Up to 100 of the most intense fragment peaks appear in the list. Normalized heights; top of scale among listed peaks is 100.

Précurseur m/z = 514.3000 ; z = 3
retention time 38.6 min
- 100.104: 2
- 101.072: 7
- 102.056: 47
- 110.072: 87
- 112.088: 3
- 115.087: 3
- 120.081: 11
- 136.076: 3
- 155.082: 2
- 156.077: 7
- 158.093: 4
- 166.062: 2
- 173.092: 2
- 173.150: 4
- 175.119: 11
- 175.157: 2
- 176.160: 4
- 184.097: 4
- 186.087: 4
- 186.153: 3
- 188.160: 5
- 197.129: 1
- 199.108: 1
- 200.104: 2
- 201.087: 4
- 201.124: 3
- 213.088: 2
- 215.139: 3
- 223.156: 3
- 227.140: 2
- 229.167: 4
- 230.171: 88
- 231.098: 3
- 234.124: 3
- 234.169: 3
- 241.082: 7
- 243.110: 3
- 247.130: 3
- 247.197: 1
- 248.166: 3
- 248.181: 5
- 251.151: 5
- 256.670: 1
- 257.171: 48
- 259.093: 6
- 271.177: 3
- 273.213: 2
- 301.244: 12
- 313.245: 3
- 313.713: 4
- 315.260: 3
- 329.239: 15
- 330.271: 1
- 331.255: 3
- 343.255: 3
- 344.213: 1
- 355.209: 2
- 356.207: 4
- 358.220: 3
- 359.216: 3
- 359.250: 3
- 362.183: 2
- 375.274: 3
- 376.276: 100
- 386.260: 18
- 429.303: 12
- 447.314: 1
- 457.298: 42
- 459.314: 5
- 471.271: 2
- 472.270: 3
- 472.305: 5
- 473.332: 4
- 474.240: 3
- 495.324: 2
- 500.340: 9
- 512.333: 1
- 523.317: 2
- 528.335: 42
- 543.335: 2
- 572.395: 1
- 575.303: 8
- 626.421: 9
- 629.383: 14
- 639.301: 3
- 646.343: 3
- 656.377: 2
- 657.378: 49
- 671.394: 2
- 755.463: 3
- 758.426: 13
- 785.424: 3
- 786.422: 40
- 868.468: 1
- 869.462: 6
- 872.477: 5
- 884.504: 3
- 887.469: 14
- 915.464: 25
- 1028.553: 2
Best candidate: (tmt)-VGAAEEELHK(tmt) [high]
Mods: a TMT 6/10/11-plex tag on the N-terminus and a TMT 6/10/11-plex tag on K10
Elemental formula: C62[13C]8H115N15[15N]2O21
Theoretical neutral mass: 1539.8663 Da
Cleavages seen: 9 of 9
Protein: Ribosome-binding protein 1 (Rrbp1, Q99PL5)
Location: 1359-1368
Taxon: Mus musculus
Measured neutral mass: 1539.878 Da
Ion assignments:
  102.056 immonium E
  110.072 immonium H
  173.092 int(AE-CO)
  200.104 int(GAA)
  201.087 int(AE)
  223.156 int(LH-CO)
  230.171 cleaved tag
  231.098 int(EE-CO)
  241.082 int(EE-H2O)
  251.151 int(LH)
  257.171 y2++
  259.093 int(EE)
  301.244 a1
  313.713 y3++
  329.239 b1
  359.250 y1-NH3
  376.276 y1
  386.260 b2
  429.303 a3
  457.298 b3
  495.324 y2-H2O
  500.340 a4
  528.335 b4
  626.421 y3
  629.383 a5
  657.378 b5
  755.463 y4
  758.426 a6
  786.422 b6
  884.504 y5
  887.469 a7
  915.464 b7
  1028.553 b8

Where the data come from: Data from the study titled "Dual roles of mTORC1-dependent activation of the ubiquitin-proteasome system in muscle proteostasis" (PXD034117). Taxon: Mus musculus. The sample: material: skeletal muscle. Digestion enzyme: trypsin. The measurements were made on Q Exactive HF.